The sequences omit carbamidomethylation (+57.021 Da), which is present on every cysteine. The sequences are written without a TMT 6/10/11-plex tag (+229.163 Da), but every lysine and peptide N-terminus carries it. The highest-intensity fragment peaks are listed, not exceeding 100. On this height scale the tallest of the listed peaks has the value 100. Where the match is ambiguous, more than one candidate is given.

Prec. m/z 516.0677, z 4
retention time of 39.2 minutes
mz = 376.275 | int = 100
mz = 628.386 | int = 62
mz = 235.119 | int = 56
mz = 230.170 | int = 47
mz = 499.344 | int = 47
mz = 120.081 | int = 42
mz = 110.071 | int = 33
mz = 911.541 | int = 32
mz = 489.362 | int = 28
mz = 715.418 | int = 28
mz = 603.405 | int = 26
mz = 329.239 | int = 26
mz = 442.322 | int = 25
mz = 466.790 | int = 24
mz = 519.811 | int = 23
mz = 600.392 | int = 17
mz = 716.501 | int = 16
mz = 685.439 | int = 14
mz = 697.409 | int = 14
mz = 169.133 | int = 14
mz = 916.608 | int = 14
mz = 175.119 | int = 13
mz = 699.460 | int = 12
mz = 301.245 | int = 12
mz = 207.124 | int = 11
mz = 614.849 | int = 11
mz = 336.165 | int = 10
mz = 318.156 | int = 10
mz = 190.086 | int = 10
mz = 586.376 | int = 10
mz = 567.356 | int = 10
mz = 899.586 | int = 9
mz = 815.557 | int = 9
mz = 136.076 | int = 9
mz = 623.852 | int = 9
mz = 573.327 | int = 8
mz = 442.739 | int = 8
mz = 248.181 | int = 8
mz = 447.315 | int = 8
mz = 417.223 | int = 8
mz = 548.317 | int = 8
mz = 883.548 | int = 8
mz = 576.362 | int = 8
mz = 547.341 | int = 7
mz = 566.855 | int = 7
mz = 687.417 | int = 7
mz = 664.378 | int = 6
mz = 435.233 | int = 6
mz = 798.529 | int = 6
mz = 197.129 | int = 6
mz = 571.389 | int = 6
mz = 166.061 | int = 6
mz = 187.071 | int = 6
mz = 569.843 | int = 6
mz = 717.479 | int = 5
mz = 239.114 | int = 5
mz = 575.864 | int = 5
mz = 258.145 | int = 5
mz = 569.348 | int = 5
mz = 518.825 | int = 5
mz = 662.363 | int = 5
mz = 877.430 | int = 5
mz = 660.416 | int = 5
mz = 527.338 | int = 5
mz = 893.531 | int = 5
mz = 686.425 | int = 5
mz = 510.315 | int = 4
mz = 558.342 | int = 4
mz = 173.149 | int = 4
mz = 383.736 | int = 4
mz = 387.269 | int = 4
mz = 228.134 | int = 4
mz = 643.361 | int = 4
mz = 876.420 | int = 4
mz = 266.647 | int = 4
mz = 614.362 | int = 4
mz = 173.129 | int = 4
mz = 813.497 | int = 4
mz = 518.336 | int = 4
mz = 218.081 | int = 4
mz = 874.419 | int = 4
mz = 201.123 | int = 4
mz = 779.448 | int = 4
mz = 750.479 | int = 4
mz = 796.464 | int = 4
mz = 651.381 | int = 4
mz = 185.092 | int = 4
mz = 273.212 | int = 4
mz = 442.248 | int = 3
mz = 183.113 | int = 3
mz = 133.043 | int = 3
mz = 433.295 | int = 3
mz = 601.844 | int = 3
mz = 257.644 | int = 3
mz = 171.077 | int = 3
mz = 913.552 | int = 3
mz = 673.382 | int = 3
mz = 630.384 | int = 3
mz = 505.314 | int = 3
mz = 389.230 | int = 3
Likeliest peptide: VLGESPVPHTVLNLK
Match confidence: almost certain, 99%
Modifications: only the fixed ones; Theoretical neutral mass: 2060.2400 Da; Precursor error: +0.8 ppm; Matched intensity: 70%; Organism: Homo sapiens
Marked peaks:
Imm-H	110.071
internal-PV-CO	169.133
internal-TV-CO	173.129
internal-TV-H2O	183.113
internal-SP	185.092
internal-GE	187.071
internal-PV	197.129
internal-TV	201.123
internal-PH-CO	207.124
internal-LN	228.134
whole tag	230.170
internal-PH	235.119
internal-HT	239.114
a1	301.245
internal-PHT-H2O	318.156
b1	329.239
internal-PHT	336.165
y1	376.275
internal-VPHT	435.233
b2	442.322
y2	489.362
b3	499.344
y7-H2O++	518.336
y7-NH3++	518.825
y7++	527.338
internal-PHTVL	548.317
y8-H2O++	566.855
y8-NH3++	567.356
b9++	573.327
y8++	575.864
y3-NH3	586.376
a4	600.392
y3	603.405
b10-H2O++	614.849
b10++	623.852
b4	628.386
internal-PHTVLN	662.363
b11-H2O++	664.378
b11++	673.382
b5-H2O	697.409
y4-NH3	699.460
b5	715.418
y5-NH3	798.529
y5	815.557
a7	883.548
b7-H2O	893.531
y6-NH3	899.586
b7	911.541
y6	916.608

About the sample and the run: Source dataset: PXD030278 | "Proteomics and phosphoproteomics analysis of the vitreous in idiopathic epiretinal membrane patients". Sampled organism(s): Homo sapiens. Vitreous lysed with protease and phosphatase inhibitors, acetone-precipitated, trypsin-digested, TMT-labelled, high-pH RP fractionated into 9 fractions, IMAC phosphopeptide enrichment; nanoLC-MS/MS on Orbitrap Exploris 480 with FAIMS, DDA HCD. Conditions of this sample: material: vitreous humor. The proteins were cleaved with trypsin. How were the spectra acquired? On Orbitrap Exploris 480, using HCD.